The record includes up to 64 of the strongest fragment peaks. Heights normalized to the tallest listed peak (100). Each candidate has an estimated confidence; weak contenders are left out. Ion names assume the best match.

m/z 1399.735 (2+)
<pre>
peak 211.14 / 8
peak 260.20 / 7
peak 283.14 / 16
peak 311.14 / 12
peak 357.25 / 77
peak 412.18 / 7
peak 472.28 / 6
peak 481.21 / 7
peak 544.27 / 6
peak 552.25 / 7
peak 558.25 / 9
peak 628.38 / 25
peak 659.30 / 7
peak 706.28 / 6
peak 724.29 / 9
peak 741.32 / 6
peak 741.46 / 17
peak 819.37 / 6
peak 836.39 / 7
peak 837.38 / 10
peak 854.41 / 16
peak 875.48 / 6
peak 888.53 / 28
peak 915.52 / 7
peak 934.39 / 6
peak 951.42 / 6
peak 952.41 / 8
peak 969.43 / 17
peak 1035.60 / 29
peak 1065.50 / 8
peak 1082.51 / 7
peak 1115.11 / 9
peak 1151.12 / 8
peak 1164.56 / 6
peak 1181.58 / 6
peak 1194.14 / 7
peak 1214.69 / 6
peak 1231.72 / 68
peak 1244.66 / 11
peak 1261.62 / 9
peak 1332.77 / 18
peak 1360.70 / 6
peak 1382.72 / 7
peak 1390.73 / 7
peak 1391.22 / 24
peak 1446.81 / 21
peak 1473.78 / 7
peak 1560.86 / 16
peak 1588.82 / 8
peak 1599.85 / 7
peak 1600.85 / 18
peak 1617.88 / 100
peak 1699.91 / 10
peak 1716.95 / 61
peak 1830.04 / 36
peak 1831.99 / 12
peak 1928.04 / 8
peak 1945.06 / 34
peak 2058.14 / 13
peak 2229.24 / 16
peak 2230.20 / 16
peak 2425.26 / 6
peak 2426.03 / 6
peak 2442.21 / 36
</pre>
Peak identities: 260.20 -> y2 +LK, 357.25 -> y3 +P, 472.28 -> y4 +D, 628.38 -> y5 +R, 741.46 -> y6 +I, 888.53 -> y7 +F, 1035.60 -> y8 +F, 1231.72 -> y10 +PV, 1332.77 -> y11 +T, 1446.81 -> y12 +N, 1560.86 -> y13 +N, 1617.88 -> y14 +G, 1716.95 -> y15 +V, 1830.04 -> y16 +I, 915.52 -> y16^2+, 1945.06 -> y17 +D, 2058.14 -> y18 +L, 1115.11 -> y20^2+ +GN, 1194.14 -> y22^2+ +SA, 1244.66 -> y23^2+ +T, 311.14 -> b2 +FY, 412.18 -> b3 +T, 741.32 -> b7, 854.41 -> b8 +L, 969.43 -> b9 +D, 1082.51 -> b10 +I, 1181.58 -> b11 +V, 2442.21 -> b22, 1214.69 -> y10-NH3, 1599.85 -> y14-H2O, 1600.85 -> y14-NH3, 1699.91 -> y15-NH3, 1928.04 -> y17-NH3, 481.21 -> b4-H2O, 552.25 -> b5-H2O, 724.29 -> b7-NH3, 836.39 -> b8-H2O, 837.38 -> b8-NH3, 951.42 -> b9-H2O, 952.41 -> b9-NH3, 1065.50 -> b10-NH3, 1164.56 -> b11-NH3, 1261.62 -> b23-NH3^2+, 283.14 -> a2, 1390.73 -> precursor-H2O^2+, 1391.22 -> precursor-NH3^2+, 211.14 -> internal-PL
Peptide candidates:
- FYTSAGNLDIVGNNTPVFFIRDPLK 99%
Formula: C130H196N32O37; Intensity explained: 87%; Backbone bonds with an ion: 19 of 24; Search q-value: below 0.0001; Protein's organism: Frankia alni; Precursor neutral mass: 2797.455 Da; Residues the ladder does not order: F1-Y2, S4-A5, G6-N7, P16-V17, L24-K25

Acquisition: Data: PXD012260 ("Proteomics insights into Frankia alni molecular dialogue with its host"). Source species: Frankia alni ACN14a. The sample: strain: ACN14a. Proteins were digested with trypsin. For these measurements the instrument was Q Exactive.